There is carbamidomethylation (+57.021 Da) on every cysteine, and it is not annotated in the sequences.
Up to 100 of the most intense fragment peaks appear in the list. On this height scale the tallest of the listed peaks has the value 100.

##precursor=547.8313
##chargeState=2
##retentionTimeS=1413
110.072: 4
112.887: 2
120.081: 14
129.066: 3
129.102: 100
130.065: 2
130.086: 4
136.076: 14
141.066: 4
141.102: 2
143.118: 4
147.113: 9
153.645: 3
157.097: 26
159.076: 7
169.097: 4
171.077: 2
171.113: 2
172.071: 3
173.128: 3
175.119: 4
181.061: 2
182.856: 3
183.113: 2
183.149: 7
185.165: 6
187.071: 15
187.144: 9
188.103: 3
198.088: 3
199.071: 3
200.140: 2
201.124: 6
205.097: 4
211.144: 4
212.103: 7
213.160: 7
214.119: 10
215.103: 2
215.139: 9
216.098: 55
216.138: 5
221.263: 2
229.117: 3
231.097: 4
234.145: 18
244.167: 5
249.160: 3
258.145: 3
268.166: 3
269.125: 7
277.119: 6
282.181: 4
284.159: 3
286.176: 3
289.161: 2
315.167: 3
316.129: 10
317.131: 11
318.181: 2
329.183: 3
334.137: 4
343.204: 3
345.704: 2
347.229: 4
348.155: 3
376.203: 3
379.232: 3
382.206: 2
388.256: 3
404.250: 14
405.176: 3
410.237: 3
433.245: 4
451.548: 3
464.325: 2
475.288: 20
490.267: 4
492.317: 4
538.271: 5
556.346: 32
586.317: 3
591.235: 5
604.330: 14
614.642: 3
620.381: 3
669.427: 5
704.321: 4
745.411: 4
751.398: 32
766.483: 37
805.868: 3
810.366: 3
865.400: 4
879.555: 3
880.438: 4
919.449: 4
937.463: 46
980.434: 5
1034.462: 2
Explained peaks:
- 129.102: y1-18
- 130.086: y1-17
- 147.113: y1
- 188.103: a2
- 198.088: b2-18
- 199.071: b2-17
- 216.098: b2
- 258.145: y2-17
- 282.181: internal LPA
- 329.183: b3
- 379.232: internal PLPA
- 388.256: y3
- 410.237: internal PALQ
- 492.317: internal PLPAL
- 556.346: y5
- 620.381: internal PLPALQ
- 669.427: y6
- 766.483: y7
Matches:
1) TNIPLPALQK (high, 99%)
Theoretical neutral mass: 1093.6495 Da; Mass error: -1.4 ppm; Backbone bonds with an ion: 6 of 9; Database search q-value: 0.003; Protein match: Leucine--tRNA ligase, cytoplasmic (CDC60, P26637); Residues: 663-672; Protein's organism: Saccharomyces cerevisiae; Termini: one end was not made by the enzyme; Stretches of unproven order: T1-N2, P6-A7, L8-Q9

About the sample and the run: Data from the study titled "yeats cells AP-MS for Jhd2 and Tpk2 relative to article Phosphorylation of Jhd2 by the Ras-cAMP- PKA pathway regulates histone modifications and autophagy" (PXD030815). Species of origin: Saccharomyces cerevisiae. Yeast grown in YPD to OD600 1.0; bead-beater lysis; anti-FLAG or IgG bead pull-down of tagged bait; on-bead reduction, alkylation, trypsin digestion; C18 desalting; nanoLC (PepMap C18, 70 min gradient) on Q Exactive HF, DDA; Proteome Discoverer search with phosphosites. Sample details: material: affinity-purified protein complexes from cell lysate; medium: YPD rich medium; time: grown to OD600 1.0; extract: anti-FLAG or IgG bead affinity purification, on-bead trypsin digest. Enzyme used for proteolysis: trypsin. MS2 spectra: HCD, acquired on Q Exactive HF.